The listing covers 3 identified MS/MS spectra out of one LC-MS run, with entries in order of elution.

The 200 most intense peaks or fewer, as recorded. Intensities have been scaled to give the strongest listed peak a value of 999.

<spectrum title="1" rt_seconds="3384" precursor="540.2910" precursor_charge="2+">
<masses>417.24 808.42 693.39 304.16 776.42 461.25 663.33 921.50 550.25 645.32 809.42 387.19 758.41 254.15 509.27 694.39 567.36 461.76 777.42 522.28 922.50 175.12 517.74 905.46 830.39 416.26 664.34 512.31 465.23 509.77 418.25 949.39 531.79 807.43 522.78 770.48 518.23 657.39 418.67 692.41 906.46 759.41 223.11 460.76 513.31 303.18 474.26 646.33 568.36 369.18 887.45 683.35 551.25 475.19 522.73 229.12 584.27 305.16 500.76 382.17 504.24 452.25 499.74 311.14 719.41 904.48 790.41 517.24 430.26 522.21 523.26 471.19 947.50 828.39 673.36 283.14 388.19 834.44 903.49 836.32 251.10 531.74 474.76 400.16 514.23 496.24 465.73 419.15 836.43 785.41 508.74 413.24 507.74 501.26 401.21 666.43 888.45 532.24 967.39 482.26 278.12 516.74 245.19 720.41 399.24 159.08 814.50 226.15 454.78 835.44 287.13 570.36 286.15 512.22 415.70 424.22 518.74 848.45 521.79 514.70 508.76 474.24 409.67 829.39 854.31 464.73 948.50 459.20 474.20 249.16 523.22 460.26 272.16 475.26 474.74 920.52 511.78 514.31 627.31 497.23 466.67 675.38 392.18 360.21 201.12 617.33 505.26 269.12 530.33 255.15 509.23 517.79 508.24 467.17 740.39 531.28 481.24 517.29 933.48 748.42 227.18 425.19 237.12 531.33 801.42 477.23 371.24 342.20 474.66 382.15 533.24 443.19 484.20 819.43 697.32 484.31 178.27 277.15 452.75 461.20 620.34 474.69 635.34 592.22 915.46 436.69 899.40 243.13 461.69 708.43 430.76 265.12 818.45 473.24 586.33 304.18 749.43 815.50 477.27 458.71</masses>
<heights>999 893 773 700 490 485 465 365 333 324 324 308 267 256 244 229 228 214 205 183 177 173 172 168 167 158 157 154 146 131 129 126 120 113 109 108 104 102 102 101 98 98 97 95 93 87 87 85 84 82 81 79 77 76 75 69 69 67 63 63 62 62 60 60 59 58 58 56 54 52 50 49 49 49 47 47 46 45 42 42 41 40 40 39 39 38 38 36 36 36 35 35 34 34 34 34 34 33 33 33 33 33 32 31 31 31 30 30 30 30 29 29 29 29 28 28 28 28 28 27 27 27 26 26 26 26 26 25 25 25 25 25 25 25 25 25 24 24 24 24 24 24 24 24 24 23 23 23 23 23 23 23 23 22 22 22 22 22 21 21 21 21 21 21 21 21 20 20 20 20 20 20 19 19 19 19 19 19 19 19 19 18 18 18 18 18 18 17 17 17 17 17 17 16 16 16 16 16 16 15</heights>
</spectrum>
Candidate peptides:
- EISGYIIER (confidence 95%)
Modified residues: none
Monoisotopic mass: 1078.5659 Da
Precursor error: +1.5 ppm
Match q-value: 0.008
Annotated peaks:
175.12 y1
201.12 int IS
227.18 int II
243.13 b2
249.16 int YI-CO
277.15 int YI
286.15 y2-H2O
287.13 y2-NH3
304.16 y2
305.16 y2 iso1
369.18 b4-H2O
387.19 b4
388.19 b4 iso1
399.24 y3-H2O
417.24 y3
418.25 y3 iso1
530.33 y4
531.28 prec-H2O(2+)
550.25 b5
551.25 b5 iso1
635.34 a6
645.32 b6-H2O
646.33 b6-H2O iso1
663.33 b6
664.34 b6 iso1
675.38 y5-H2O
693.39 y5
694.39 y5 iso1
748.42 a7
749.43 a7 iso1
758.41 b7-H2O
759.41 b7-H2O iso1
776.42 b7
777.42 b7 iso1
819.43 y7-H2O
887.45 b8-H2O
888.45 b8-H2O iso1
905.46 b8
906.46 b8 iso1

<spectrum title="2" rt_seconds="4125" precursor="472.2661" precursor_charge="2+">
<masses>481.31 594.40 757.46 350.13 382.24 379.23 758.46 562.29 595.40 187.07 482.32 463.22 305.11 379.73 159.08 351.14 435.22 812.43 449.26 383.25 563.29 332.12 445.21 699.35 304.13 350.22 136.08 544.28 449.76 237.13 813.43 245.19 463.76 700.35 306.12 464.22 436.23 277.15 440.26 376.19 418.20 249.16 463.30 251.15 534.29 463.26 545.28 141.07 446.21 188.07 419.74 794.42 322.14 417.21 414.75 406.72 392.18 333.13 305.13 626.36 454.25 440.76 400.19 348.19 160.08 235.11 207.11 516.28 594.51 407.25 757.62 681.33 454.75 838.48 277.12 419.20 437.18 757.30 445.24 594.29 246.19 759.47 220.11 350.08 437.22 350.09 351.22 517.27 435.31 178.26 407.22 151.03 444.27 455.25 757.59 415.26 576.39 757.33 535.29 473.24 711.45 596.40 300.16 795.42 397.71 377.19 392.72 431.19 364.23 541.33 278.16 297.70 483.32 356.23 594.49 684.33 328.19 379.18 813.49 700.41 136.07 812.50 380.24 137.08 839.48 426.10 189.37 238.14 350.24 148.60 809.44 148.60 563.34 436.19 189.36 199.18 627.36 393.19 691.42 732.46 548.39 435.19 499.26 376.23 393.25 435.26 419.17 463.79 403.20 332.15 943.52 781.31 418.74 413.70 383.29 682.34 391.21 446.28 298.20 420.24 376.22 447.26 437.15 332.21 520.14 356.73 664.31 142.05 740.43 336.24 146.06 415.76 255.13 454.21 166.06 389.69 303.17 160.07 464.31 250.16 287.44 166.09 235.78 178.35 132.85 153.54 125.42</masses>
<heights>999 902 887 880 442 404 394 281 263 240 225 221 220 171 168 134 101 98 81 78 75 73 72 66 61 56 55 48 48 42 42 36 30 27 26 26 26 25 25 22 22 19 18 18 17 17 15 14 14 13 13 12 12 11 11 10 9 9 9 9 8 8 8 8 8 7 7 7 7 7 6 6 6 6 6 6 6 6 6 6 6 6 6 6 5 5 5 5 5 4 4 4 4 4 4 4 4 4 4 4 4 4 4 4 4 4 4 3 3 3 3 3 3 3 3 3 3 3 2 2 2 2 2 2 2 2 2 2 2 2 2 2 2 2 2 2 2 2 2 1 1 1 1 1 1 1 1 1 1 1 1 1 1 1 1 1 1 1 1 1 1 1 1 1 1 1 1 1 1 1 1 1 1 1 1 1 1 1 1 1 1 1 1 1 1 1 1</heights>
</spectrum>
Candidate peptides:
- DAYLVHLI (confidence 99%)
Modified residues: none
Monoisotopic mass: 942.5175 Da
Precursor error: +0.2 ppm
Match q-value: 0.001
Annotated peaks:
136.08 immonium Y
137.08 immonium Y iso1
159.08 a2
160.08 a2 iso1
187.07 b2
188.07 b2 iso1
207.11 int AY-CO
235.11 int AY
237.13 int VH
238.14 int VH iso1
245.19 y2
246.19 y2 iso1
249.16 int YL-CO
250.16 int YL-CO iso1
251.15 int HL
277.15 int YL
278.16 int YL iso1
297.70 y5(2+)
298.20 y5(2+) iso1
322.14 a3
332.12 b3-H2O
333.13 b3-H2O iso1
348.19 int AYL
350.13 b3
350.22 int LVH
351.14 b3 iso1
351.22 int LVH iso1
364.23 y3-H2O
376.23 int YLV
379.23 y6(2+)
379.73 y6(2+) iso1
380.24 y6(2+) iso2
382.24 y3
383.25 y3 iso1
397.71 b7-H2O(2+)
406.72 b7(2+)
407.22 b7(2+) iso1
414.75 y7(2+)
415.26 y7(2+) iso1
415.76 y7(2+) iso2
435.22 a4
445.21 b4-H2O
446.21 b4-H2O iso1
463.22 b4
463.26 prec-H2O(2+)
463.30 y4-H2O
481.31 y4
482.32 y4 iso1
483.32 y4 iso2
534.29 a5
535.29 a5 iso1
544.28 b5-H2O
545.28 b5-H2O iso1
562.29 b5
563.29 b5 iso1
594.40 y5
595.40 y5 iso1
596.40 y5 iso2
681.33 b6-H2O
682.34 b6-H2O iso1
699.35 b6
700.35 b6 iso1
757.46 y6
758.46 y6 iso1
759.47 y6 iso2
794.42 b7-H2O
795.42 b7-H2O iso1
812.43 b7
813.43 b7 iso1
943.52 prec

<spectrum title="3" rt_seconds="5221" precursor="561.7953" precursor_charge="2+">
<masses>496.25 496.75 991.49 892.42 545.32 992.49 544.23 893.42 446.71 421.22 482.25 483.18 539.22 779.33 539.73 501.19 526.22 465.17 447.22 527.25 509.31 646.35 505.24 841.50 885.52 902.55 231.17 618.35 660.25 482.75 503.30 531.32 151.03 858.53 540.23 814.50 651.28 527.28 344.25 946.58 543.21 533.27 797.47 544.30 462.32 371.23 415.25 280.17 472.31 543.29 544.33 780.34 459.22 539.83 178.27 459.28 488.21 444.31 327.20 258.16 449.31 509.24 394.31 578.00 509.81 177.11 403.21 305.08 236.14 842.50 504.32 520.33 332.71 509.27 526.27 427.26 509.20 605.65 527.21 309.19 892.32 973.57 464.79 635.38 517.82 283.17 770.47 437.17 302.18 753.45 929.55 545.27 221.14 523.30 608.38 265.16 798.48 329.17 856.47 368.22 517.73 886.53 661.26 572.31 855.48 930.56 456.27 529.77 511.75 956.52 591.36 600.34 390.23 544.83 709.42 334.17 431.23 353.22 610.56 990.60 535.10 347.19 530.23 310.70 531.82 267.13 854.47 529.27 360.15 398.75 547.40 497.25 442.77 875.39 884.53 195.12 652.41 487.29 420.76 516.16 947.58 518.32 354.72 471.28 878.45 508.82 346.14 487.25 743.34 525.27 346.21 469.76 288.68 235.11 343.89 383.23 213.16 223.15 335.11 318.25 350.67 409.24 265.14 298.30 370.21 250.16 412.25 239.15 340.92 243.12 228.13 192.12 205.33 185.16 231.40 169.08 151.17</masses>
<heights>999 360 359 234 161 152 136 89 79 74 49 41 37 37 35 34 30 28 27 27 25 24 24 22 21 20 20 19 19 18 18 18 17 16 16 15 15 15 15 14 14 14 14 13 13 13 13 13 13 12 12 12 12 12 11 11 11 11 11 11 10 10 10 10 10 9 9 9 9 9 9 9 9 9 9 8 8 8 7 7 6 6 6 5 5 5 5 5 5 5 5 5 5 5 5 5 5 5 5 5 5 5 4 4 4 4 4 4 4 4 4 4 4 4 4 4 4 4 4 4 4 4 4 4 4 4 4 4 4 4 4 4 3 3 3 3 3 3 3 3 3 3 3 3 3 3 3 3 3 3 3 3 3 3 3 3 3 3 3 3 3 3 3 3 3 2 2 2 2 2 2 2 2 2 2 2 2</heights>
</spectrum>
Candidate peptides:
- DPFQYQLVI (confidence 99%)
Modified residues: none
Monoisotopic mass: 1121.5757 Da
Precursor error: +0.3 ppm
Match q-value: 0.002
Annotated peaks:
213.16 y2-H2O
231.17 y2
344.25 y3
360.15 b3
472.31 y4
488.21 b4
533.27 int QYQL
618.35 y5-NH3
635.38 y5
651.28 b5
779.33 b6
780.34 b6 iso1
875.39 b7-NH3
892.42 b7
893.42 b7 iso1
991.49 b8
992.49 b8 iso1

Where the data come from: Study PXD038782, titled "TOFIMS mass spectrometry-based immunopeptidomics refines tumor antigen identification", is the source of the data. Taxonomy: Homo sapiens. Recorded for this sample: extract: HLA ligand immunoaffinity purification; method: Orbitrap Fusion Lumos DDA. The peptides were measured without protease digestion. Fragmentation by CID.